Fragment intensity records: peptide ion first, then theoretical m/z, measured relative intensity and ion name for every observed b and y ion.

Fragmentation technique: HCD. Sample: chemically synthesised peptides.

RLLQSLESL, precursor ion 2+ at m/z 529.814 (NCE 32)
132.1019 (330) y1 | 219.1339 (589) y2 | 299.6872 (50) b5(2+) | 383.2765 (50) b3 |
511.3351 (210) b4 | 598.3671 (430) b5 | 711.4512 (450) b6 | 840.4938 (999) b7 |
927.5258 (250) b8

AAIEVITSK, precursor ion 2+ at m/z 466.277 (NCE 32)
143.0815 (500) b2 | 147.1128 (130) y1 | 234.1448 (400) y2 | 256.1656 (180) b3 |
335.1925 (999) y3 | 385.2082 (80) b4 | 395.2395 (130) y7(2+) | 448.2766 (480) y4 |
484.2766 (20) b5 | 547.3450 (759) y5 | 676.3876 (969) y6 | 789.4716 (360) y7 |
860.5088 (60) y8

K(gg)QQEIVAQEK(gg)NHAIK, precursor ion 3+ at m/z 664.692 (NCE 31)
147.1128 (549) y1 | 260.1969 (240) y2 | 314.6561 (60) b4(2+) | 331.2340 (240) y3 |
371.2037 (529) b2 | 412.7405 (100) y6(2+) | 420.7323 (110) b6(2+) | 456.2509 (90) b7(2+) |
468.2929 (170) y4 | 477.2618 (110) y7(2+) | 499.2623 (200) b3 | 520.2802 (40) b8(2+) |
541.2911 (240) y8(2+) | 576.8096 (659) y9(2+) | 582.3358 (350) y5 | 626.3439 (400) y10(2+) |
628.3049 (699) b4 | 682.8859 (230) y11(2+) | 741.3890 (999) b5 | 747.4072 (250) y12(2+) |
811.4365 (909) y13(2+) | 824.4737 (480) y6 | 831.4213 (80) b12(2+) | 840.4574 (539) b6 |
866.9399 (579) b13(2+) | 875.4658 (300) y14(2+) | 911.4945 (220) b7 | 923.4819 (260) b14(2+) |
953.5163 (599) y7 | 1039.5531 (70) b8 | 1081.5748 (360) y8 | 1152.6119 (689) y9 |
1168.5957 (60) b9 | 1251.6804 (160) y10

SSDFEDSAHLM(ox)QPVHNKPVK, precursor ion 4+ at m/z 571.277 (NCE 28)
147.1128 (94) y1 | 175.0713 (359) b2 | 290.0983 (140) b3 | 343.2340 (78) y3 |
361.7190 (47) y6(2+) | 437.1667 (16) b4 | 459.7796 (62) y8(2+) | 481.9345 (47) y12(3+) |
534.6242 (78) y14(3+) | 572.9665 (187) y15(3+) | 585.3719 (16) y5 | 615.9807 (421) y16(3+) |
653.8687 (78) y11(2+) | 665.0035 (749) y17(3+) | 703.3458 (999) y18(3+) | 712.6653 (94) b19(3+) |
722.3981 (219) y12(2+) | 732.3565 (219) y19(3+) | 757.9166 (62) y13(2+) | 801.4327 (109) y14(2+) |
858.9462 (219) y15(2+) | 918.5519 (47) y8 | 923.4674 (250) y16(2+) | 997.0016 (47) y17(2+)

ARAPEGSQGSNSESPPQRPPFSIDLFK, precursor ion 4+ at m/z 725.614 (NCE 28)
147.1128 (180) y1 | 228.1455 (60) b2 | 291.6534 (50) b6(2+) | 294.1812 (190) y2 |
299.1826 (80) b3 | 335.1694 (80) b7(2+) | 399.1987 (50) b8(2+) | 407.2653 (130) y3 |
427.7094 (130) b9(2+) | 471.2254 (60) b10(2+) | 482.2697 (30) y12(3+) | 514.6207 (290) y13(3+) |
522.2922 (60) y4 | 525.2780 (200) b5 | 571.7629 (100) b12(2+) | 582.2994 (190) b6 |
636.2842 (80) b13(2+) | 669.3315 (300) b7 | 679.8002 (40) b14(2+) | 722.4083 (20) y6 |
722.9010 (400) y12(2+) | 726.6823 (440) b21(3+) | 744.3746 (20) y20(3+) | 771.4274 (999) y13(2+) |
792.3924 (30) y22(3+) | 797.3900 (270) b8 | 814.9434 (749) y14(2+) | 854.4115 (190) b9 |
869.4246 (30) b25(3+) | 879.4647 (230) y15(2+) | 918.4474 (20) b26(3+) | 922.9807 (360) y16(2+) |
941.4435 (150) b10 | 943.4703 (40) y26(3+) | 980.0021 (170) y17(2+) | 1015.9856 (30) b20(2+) |
1023.5182 (70) y18(2+) | 1052.0289 (130) y19(2+) | 1055.4865 (90) b11 | 1063.5823 (90) y9 |
1271.5610 (30) b13 | 1541.8475 (30) y13

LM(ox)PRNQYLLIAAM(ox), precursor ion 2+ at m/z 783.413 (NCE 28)
166.0532 (959) y1 | 237.0903 (929) y2 | 261.1267 (70) b2 | 308.1275 (699) y3 |
421.2115 (240) y4 | 460.2263 (190) b7(2+) | 516.7684 (809) b8(2+) | 534.2956 (70) y5 |
573.3104 (999) b9(2+) | 629.8525 (280) b10(2+) | 653.3528 (50) y11(2+) | 665.3710 (220) b11(2+) |
756.3821 (30) b6 | 919.4454 (120) b7 | 1032.5295 (340) b8 | 1145.6135 (579) b9 |
1258.6976 (699) b10 | 1305.6984 (110) y11 | 1329.7347 (370) b11 | 1400.7719 (170) b12

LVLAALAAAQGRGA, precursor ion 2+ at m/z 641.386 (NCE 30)
213.1598 (599) b2 | 303.1775 (30) y3 | 326.2438 (290) b3 | 360.1990 (200) y4 |
397.2809 (200) b4 | 407.7301 (20) y9(2+) | 443.2487 (10) y10(2+) | 468.3181 (310) b5 |
488.2576 (190) y5 | 535.3093 (20) y12(2+) | 559.2947 (440) y6 | 581.4021 (110) b6 |
630.3318 (719) y7 | 652.4392 (70) b7 | 701.3689 (999) y8 | 723.4763 (40) b8 |
794.5134 (10) b9 | 814.4530 (599) y9 | 885.4901 (519) y10 | 956.5272 (440) y11 |
1069.6113 (360) y12 | 1168.6797 (20) y13

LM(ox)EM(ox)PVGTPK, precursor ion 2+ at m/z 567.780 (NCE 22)
147.1128 (30) y1 | 244.1656 (509) y2 | 261.1267 (679) b2 | 345.2133 (80) y3 |
390.1693 (200) b3 | 402.2347 (290) y4 | 437.7206 (50) y8(2+) | 501.3031 (10) y5 |
511.2383 (500) y9(2+) | 537.2047 (390) b4 | 598.3559 (639) y6 | 634.2575 (10) b5 |
733.3259 (180) b6 | 745.3913 (180) y7 | 790.3474 (50) b7 | 874.4339 (999) y8 |
891.3951 (220) b8 | 1021.4693 (40) y9